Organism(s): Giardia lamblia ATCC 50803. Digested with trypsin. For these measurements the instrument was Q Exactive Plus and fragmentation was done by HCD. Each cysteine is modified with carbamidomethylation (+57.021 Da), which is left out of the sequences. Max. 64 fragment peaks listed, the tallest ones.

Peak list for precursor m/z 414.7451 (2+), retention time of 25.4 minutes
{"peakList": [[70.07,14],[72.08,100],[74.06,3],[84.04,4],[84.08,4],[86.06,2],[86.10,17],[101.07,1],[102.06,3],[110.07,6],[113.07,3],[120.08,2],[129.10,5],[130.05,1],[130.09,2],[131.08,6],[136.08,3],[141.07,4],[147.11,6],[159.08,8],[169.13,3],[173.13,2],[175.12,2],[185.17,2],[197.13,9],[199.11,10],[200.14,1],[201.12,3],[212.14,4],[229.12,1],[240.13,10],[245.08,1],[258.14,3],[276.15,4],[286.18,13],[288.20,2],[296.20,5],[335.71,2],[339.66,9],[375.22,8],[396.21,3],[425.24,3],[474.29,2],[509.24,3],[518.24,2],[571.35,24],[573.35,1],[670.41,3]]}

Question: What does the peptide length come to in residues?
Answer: It has 8 residues.

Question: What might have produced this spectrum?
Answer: {"GTVPVVEK": 0.99}

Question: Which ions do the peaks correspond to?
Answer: 70.07 = immonium P, 72.08 = immonium V, 74.06 = immonium T, 84.04 = immonium E-H2O, 84.08 = immonium K-NH3, 102.06 = immonium E, 129.10 = y1-H2O, 130.09 = y1-NH3, 131.08 = a2, 141.07 = b2-H2O, 147.11 = y1, 159.08 = b2, 169.13 = internal VP-CO, 173.13 = internal TV-CO, 197.13 = internal VP, 201.12 = internal TV, 229.12 = internal VE, 240.13 = b3-H2O, 258.14 = b3, 276.15 = y2, 286.18 = y5(2+), 296.20 = internal VPV, 335.71 = y6(2+), 375.22 = y3, 425.24 = internal PVVE, 474.29 = y4, 571.35 = y5, 670.41 = y6

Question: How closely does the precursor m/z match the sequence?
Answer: The mass error is +0.5 ppm, as the calculated m/z is 414.7449.

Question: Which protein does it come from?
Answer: Uncharacterized protein (GL50803_0017195, A8BII4, Giardia intestinalis), residues 74 to 81.

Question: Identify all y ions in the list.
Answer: y1, y2, y3, y4, y5 and y6.

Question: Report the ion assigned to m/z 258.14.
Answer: m/z 258.14, ion b3, the first 3 residues (GTV), charge 1+.